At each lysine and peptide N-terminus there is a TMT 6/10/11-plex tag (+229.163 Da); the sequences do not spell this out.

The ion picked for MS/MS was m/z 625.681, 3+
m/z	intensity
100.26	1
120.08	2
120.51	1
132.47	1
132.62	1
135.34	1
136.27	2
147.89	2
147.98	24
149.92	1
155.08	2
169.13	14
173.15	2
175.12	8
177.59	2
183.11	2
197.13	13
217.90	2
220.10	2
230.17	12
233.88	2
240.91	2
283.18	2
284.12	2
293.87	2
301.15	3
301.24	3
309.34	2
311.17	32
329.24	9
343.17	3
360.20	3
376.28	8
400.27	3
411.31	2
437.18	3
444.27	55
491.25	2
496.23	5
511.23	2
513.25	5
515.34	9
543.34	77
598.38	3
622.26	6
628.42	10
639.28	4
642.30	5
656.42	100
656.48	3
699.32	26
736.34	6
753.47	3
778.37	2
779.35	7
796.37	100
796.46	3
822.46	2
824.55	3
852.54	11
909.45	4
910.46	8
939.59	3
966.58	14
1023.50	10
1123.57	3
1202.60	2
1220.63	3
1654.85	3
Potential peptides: {"VDVIPVNLPGEH[Oxidation]GQR": "90%"}
Modified residues: oxidation on H12
Chemical formula: C79[13C]4H136N23[15N]O25
Bond coverage: 13 of 14
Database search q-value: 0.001
Observed mass: 1874.021 Da
Labelled peaks: internal PG at 155.08, internal PV-28 at 169.13, y1 at 175.12, internal PV at 197.13, intact tag at 230.17, internal PGE at 284.12, a1 at 301.24, internal PVN at 311.17, b1 at 329.24, y3-17 at 343.17, y3 at 360.20, internal PGEH[Oxidation] at 437.18, b2 at 444.27, y4-17 at 496.23, y4 at 513.25, a3 at 515.34, b3 at 543.34, internal PGEH[Oxidation]GQ at 622.26, a4 at 628.42, y5 at 642.30, b4 at 656.42, y6 at 699.32, b5 at 753.47, y7-17 at 779.35, y7 at 796.37, a6 at 824.55, b6 at 852.54, y8 at 909.45, b7 at 966.58, y9 at 1023.50, y11-17 at 1202.60

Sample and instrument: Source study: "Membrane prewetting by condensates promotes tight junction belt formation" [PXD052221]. Sampled organism(s): Canis lupus familiaris. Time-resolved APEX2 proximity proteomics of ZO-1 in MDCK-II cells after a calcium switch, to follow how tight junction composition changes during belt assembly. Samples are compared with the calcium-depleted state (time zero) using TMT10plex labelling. Conditions of this sample: strain: MDCK-II. The digest was prepared with trypsin. Recorded on Orbitrap Fusion Lumos.